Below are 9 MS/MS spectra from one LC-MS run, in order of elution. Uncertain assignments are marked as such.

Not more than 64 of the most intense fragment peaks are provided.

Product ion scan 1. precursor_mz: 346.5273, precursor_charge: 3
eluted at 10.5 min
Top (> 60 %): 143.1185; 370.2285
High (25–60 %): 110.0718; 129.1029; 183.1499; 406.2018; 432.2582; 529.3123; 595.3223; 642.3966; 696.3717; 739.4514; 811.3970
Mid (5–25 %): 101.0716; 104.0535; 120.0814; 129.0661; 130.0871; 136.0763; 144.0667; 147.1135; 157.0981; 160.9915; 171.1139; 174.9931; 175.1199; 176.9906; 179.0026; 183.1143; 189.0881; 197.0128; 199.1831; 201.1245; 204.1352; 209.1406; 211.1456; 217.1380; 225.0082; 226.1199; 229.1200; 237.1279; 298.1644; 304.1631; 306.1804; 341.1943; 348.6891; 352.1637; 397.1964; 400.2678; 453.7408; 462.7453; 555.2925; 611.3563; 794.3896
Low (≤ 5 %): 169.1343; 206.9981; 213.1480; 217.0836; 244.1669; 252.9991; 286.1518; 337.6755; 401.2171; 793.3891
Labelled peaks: 136.0763 is immonium Y; 175.1199 is y1+; 199.1831 is a2+; 286.1518 is y2-H2O+; 298.1644 is y4++; 304.1631 is y2+; 348.6891 is y5++; 397.1964 is y6-H2O++; 406.2018 is y6++; 432.2582 is y3+; 453.7408 is y7-H2O++; 462.7453 is y7++; 595.3223 is y4+; 696.3717 is y5+; 793.3891 is y6-H2O+; 794.3896 is y6-H2O+ 13C; 811.3970 is y6+
Matches:
  LIDTYKER (0.99)
Modified residues: none; Formula: C46H76N12O15; Protein match: Lon protease homolog, mitochondrial (PIM1, P36775); Observed mass: 1036.560 Da; Order not shown by the fragments: none

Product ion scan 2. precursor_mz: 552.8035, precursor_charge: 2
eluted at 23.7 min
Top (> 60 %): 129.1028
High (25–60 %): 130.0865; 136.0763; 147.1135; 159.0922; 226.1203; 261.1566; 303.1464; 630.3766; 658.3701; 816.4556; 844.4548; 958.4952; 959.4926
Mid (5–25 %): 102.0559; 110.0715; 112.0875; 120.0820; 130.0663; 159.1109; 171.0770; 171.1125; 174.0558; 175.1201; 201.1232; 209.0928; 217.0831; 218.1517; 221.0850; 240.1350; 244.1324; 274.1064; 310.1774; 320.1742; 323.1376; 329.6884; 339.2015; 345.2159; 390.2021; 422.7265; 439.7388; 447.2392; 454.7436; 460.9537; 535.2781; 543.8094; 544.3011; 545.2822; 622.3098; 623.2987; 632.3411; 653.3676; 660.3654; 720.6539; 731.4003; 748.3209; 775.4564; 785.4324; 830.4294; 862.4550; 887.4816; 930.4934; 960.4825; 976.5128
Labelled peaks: 112.0875 is immonium R-NH3; 129.1028 is y1-H2O+; 130.0865 is y1-NH3+; 136.0763 is immonium Y; 147.1135 is y1+; 159.0922 is immonium W; 226.1203 is PQ internal; 244.1324 is y2-NH3+; 261.1566 is y2+; 303.1464 is b2-NH3+; 320.1742 is b2+; 329.6884 is b5++; 339.2015 is PQL internal; 422.7265 is b6++; 447.2392 is y3+; 545.2822 is b4+; 630.3766 is a5+; 658.3701 is b5+; 785.4324 is y6+; 816.4556 is a6+; 844.4548 is b6+; 930.4934 is a7+; 958.4952 is b7+; 959.4926 is b7+ 13C
Matches:
  YRPQLWNK (0.99)
Modified residues: none; Formula: C52H77N15O12; Protein match: Probable oxidoreductase AIM17 (AIM17, P23180); Observed mass: 1103.592 Da; Order not shown by the fragments: Y1-R2, P3-Q4

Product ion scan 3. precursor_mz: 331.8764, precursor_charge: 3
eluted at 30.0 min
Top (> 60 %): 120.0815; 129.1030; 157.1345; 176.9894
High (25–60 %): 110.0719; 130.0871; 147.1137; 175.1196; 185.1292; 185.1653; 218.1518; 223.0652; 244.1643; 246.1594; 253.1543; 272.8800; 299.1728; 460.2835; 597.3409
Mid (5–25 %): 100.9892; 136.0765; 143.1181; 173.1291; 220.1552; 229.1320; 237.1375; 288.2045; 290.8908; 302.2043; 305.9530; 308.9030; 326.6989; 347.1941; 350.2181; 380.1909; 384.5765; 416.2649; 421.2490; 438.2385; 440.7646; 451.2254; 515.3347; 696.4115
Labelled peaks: 110.0719 is immonium H; 129.1030 is y1-H2O+; 130.0871 is y1-NH3+; 147.1137 is y1+; 157.1345 is a2+; 185.1292 is b2+; 218.1518 is y2+; 299.1728 is y5++; 347.1941 is y3+; 350.2181 is LVH internal; 440.7646 is y8++; 460.2835 is y4+; 597.3409 is y5+; 696.4115 is y6+
Matches:
  IALVHLEAK (0.99)
Modified residues: none; Formula: C46H80N12O12; Protein match: Mitochondrial import inner membrane translocase subunit TIM21 (TIM21, P53220); Observed mass: 992.607 Da; Order not shown by the fragments: none

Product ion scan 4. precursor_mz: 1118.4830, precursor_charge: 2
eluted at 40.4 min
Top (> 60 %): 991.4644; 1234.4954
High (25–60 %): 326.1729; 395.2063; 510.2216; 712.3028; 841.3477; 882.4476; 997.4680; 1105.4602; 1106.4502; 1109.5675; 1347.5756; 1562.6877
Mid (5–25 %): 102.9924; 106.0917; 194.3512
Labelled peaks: 326.1729 is b3-H2O+; 395.2063 is y3+; 510.2216 is y4+; 712.3028 is y6+; 841.3477 is y7+; 1105.4602 is y9+; 1234.4954 is y10+; 1347.5756 is y11+; 1562.6877 is y13+
Matches:
  ETINSETNIETYESDDGYR (0.90)
Modified residues: none; Formula: C92H138N24O41; Protein match: Ribosome-releasing factor 2, mitochondrial (MEF2, P39677); Observed mass: 2234.951 Da; Order not shown by the fragments: E1-E6, T7-N8, T11-Y12, S14-D15, G17-R19

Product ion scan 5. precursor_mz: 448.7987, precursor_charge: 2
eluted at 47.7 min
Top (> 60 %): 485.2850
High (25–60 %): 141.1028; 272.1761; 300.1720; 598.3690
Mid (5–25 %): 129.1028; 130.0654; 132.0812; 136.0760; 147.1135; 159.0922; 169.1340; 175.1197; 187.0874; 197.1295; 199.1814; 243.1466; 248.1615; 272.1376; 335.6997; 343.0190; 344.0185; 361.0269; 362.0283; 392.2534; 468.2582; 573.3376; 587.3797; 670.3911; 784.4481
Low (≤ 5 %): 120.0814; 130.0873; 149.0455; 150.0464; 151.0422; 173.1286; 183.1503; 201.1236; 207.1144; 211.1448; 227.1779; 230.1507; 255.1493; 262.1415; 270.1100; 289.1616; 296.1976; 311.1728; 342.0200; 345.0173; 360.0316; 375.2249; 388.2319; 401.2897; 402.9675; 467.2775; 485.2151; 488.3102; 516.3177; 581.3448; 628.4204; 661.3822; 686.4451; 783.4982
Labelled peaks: 129.1028 is y1-H2O+; 130.0873 is y1-NH3+; 147.1135 is y1+; 183.1503 is a2+; 211.1448 is b2+; 262.1415 is y2+; 375.2249 is y3+; 392.2534 is y7++; 488.3102 is y4+; 587.3797 is y5+; 686.4451 is y6+; 783.4982 is y7+
Matches:
  IPVVLLDK (0.90)
Modified residues: none; Formula: C43H77N9O11; Protein match: Fumarate reductase 2 (OSM1, P21375); Observed mass: 895.583 Da; Order not shown by the fragments: none

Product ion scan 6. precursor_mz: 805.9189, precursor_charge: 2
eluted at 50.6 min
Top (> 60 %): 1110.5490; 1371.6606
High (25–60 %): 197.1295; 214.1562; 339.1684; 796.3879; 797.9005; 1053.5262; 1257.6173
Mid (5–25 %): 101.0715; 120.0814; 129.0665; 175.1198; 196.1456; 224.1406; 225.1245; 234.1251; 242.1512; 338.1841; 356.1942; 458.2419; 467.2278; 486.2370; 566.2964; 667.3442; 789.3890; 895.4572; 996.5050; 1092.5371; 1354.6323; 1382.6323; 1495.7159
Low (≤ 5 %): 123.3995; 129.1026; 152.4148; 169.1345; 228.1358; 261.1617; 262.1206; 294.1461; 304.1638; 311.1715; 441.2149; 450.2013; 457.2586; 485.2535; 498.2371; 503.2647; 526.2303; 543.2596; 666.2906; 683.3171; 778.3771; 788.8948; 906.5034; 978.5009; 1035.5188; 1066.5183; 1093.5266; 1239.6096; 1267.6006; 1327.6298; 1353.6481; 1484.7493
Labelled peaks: 120.0814 is immonium F; 175.1198 is y1+; 261.1617 is b2+
Matches:
  FLIEM[+15.9949]NSNISSIAR (0.60)
Observed mass: 1609.823 Da

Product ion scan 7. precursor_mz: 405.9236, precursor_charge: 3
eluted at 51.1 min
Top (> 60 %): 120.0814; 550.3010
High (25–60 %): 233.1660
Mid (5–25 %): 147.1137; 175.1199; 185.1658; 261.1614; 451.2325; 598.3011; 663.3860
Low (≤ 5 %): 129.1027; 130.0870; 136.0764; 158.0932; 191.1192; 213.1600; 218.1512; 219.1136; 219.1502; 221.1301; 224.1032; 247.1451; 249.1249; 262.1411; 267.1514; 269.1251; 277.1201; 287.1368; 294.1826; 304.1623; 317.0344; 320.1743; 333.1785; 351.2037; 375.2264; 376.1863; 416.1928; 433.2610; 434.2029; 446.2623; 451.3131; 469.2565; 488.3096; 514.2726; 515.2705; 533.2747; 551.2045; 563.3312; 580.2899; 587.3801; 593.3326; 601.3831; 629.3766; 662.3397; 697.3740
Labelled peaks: 129.1027 is y1-H2O+; 130.0870 is y1-NH3+; 136.0764 is immonium Y; 147.1137 is y1+; 262.1411 is y2+; 320.1743 is b2+; 375.2264 is y3+; 433.2610 is b3+; 488.3096 is y4+; 587.3801 is y5+; 601.3831 is a5+; 629.3766 is b5+
Matches:
  YRIPVVLLDK (0.90)
Modified residues: none; Formula: C58H98N14O14; Protein match: Fumarate reductase 2 (OSM1, P21375); Observed mass: 1214.749 Da; Order not shown by the fragments: Y1-R2, P4-V5

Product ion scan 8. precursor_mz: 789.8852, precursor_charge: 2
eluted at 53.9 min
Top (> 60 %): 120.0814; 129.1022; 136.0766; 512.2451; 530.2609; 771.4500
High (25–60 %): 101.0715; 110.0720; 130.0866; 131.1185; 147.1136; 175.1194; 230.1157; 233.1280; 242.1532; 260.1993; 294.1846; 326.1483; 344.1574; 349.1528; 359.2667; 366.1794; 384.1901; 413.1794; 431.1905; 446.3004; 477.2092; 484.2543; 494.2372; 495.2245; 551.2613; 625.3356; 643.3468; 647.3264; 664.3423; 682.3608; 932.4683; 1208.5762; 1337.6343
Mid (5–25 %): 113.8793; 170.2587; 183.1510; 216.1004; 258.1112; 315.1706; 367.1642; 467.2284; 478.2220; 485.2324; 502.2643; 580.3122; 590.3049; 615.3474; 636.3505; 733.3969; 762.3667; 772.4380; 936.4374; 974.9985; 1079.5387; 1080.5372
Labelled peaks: 101.0715 is immonium Q; 120.0814 is immonium F; 129.1022 is y1-H2O+; 130.0866 is y1-NH3+; 147.1136 is y1+; 242.1532 is b2+; 647.3264 is y5+; 762.3667 is y6+; 932.4683 is y8+; 1079.5387 is y9+; 1080.5372 is y9+ 13C; 1208.5762 is y10+; 1337.6343 is y11+
Matches:
  IQEEFGLDLEEEK (0.99)
Modified residues: none; Formula: C69H107N15O27; Protein match: Protein PET100, mitochondrial (PET100, P38958); Observed mass: 1577.756 Da; Order not shown by the fragments: I1-Q2, G6-L7, L9-E12

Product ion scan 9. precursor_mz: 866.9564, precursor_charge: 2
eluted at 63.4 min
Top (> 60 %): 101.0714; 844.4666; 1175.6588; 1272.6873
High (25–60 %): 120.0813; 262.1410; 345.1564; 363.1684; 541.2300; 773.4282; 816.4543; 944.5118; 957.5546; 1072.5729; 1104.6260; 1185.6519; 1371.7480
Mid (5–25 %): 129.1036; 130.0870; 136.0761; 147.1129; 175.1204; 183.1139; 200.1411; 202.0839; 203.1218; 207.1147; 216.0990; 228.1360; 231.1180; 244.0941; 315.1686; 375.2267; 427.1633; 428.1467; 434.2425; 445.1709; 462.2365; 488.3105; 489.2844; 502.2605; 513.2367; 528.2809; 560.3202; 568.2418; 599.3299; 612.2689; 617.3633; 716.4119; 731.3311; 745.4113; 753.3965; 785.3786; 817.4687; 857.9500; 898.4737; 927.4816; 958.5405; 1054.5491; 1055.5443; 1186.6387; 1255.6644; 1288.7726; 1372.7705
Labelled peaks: 101.0714 is a1+; 120.0813 is immonium F; 175.1204 is y1+; 200.1411 is NI-CO internal; 202.0839 is SN internal; 216.0990 is a2+; 228.1360 is NI internal; 244.0941 is b2+; 315.1686 is SNI internal; 427.1633 is b4-H2O+; 428.1467 is b4-NH3+; 445.1709 is b4+; 489.2844 is y5+; 541.2300 is b5-NH3+; 560.3202 is y6+; 612.2689 is b6-NH3+; 716.4119 is y8+; 745.4113 is y16++; 773.4282 is y9+; 844.4666 is y10+; 857.9500 is p-H2O++; 957.5546 is y11+; 1104.6260 is y12+; 1175.6588 is y13+
Matches:
  QDSNIAFLAGGVAGAVSR (0.99)
Modified residues: none; Formula: C74H121N23O25; Protein match: Uncharacterized mitochondrial carrier YPR011C (YPR011C, Q12251); Observed mass: 1731.898 Da; Order not shown by the fragments: Q1-D2, S3-N4, G11-V12, G14-S17

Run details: The sample was sourced from Saccharomyces cerevisiae. The sample: material: mitochondria; genotype: fmp40 deletion; method: Orbitrap Exploris 480, DDA positive mode. The sample was digested using trypsin. Fragmentation by HCD.